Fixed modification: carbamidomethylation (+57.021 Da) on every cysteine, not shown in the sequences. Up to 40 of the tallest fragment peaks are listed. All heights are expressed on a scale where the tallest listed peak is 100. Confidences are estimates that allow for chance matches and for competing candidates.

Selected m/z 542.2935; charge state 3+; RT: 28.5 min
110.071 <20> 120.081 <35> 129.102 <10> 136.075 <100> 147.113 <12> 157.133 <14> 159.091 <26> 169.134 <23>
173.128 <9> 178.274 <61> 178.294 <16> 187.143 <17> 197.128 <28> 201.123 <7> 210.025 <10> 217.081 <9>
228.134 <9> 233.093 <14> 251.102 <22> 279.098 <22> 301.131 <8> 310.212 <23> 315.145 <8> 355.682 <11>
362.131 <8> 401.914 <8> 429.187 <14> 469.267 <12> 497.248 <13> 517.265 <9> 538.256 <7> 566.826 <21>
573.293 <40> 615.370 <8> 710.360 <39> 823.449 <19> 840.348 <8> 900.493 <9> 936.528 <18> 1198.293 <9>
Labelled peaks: Imm-H (110.071), y(1)-H2O (129.102), Imm-Y (136.075), y(1) (147.113), internal PV-CO (169.134), internal PV (197.128), internal DT (217.081), a(2) (251.102), b(2) (279.098), internal LPV (310.212), y(7)++ (355.682), b(3)-H2O (362.131), y(11)++ (566.826), y(6) (573.293), y(7) (710.360), y(8) (823.449), y(9) (936.528)
Possible peptides:
1) YDTLPVLIHGNGPTK (near certain)
Mods: none
Calculated mass: 1623.8621 Da
Mass error: -2.1 ppm
Explained intensity: 56%
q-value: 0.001
Protein: Procollagen-lysine,2-oxoglutarate 5-dioxygenase 1 (PLOD1, Q02809)
Position in protein: 233-247
Termini: one end was not made by the enzyme
Order taken from the database: Y1-D2, T3-L4, P5-V6, G10-T14

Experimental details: Sample: Homo sapiens. Recorded for this sample: material: conditioned medium; strain: follower subpopulation. Enzyme used for proteolysis: trypsin. MS2 spectra: HCD, acquired on Thermo Orbitrap Fusion Lumos Tribrid.